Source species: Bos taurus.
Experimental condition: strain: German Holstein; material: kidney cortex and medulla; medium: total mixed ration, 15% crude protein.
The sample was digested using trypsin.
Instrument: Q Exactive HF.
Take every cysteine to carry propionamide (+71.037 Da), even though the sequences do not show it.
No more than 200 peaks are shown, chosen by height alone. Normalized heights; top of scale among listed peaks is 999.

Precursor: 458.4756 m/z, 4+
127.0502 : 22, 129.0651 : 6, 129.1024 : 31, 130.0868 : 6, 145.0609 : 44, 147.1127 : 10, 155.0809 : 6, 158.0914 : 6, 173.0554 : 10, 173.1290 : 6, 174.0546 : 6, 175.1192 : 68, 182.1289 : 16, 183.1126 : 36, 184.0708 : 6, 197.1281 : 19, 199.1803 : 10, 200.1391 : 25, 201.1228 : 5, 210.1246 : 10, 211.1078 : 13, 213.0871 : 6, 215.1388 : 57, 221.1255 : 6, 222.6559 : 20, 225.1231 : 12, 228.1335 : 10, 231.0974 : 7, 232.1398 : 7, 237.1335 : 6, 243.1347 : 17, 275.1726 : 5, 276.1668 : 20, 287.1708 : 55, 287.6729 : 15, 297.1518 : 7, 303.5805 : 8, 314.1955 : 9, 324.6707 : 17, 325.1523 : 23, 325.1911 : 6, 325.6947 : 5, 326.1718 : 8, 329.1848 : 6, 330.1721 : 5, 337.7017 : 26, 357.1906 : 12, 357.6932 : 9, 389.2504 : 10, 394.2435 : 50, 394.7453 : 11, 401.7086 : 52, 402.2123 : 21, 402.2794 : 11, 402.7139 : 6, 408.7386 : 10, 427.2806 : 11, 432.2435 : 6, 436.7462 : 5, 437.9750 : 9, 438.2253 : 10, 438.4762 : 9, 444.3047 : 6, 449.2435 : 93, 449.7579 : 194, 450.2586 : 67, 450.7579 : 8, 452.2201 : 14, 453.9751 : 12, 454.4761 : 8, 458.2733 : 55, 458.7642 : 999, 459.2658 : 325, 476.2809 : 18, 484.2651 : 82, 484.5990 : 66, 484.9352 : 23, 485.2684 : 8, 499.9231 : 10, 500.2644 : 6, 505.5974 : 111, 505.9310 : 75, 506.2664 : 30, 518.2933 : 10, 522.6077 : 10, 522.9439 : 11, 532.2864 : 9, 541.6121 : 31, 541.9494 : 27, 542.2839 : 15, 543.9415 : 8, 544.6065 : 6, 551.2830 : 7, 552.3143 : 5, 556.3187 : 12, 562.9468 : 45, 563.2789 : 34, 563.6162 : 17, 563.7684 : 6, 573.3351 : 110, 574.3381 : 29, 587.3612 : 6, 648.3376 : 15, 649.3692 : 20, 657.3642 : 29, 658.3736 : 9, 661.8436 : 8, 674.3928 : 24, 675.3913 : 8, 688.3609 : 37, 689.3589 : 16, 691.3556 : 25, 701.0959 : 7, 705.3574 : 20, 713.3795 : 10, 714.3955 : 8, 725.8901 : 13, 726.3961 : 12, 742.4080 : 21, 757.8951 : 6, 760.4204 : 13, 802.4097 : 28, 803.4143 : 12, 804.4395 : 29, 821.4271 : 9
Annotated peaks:
- b2-H2O, 127.0502
- y1-H2O, 129.1024
- y1-NH3, 130.0868
- b2, 145.0609
- y1, 147.1127
- b3-H2O, 184.0708
- y5++, 324.6707
- y7++, 401.7086
- y7++ 13C, 402.2123
- y7++ 13C2, 402.7139
- prec-H2O++++, 453.9751
- y9-H2O++, 500.2644
- y13+++, 505.5974
- y13+++ 13C, 505.9310
- y13+++ 13C2, 506.2664
- y14+++, 543.9415
- y4, 551.2830
- y15+++, 562.9468
- y15+++ 13C, 563.2789
- y15+++ 13C2, 563.6162
- b11++, 563.7684
- y5, 648.3376
- y6, 705.3574
- internal PM[+15.9949]RPSK, 713.3795
- y13-CH4SO++, 725.8901
- y13-CH4SO++ 13C, 726.3961
- y13++, 757.8951
- y7, 802.4097
- y7 13C, 803.4143
Top hit: GSGDPM[+15.9949]RPSKPGPVSW[+31.9898]K
ID confidence: good
Next best: n/a
Elemental formula: C78H123N23O26S | Calculated monoisotopic mass: 1829.8730 Da | Precursor mass error: +0.1 ppm | Share of listed intensity explained: 17% | Cleavages seen: 8 of 16 | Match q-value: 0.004 | From protein: Protein SCO1 homolog, mitochondrial (SCO1, A1A4J8) | Protein positions: 84-100 | Taxon: Bos taurus | Neutral mass: 1829.873 Da | Order not shown by the fragments: G1-S2, P5-K10, V14-W16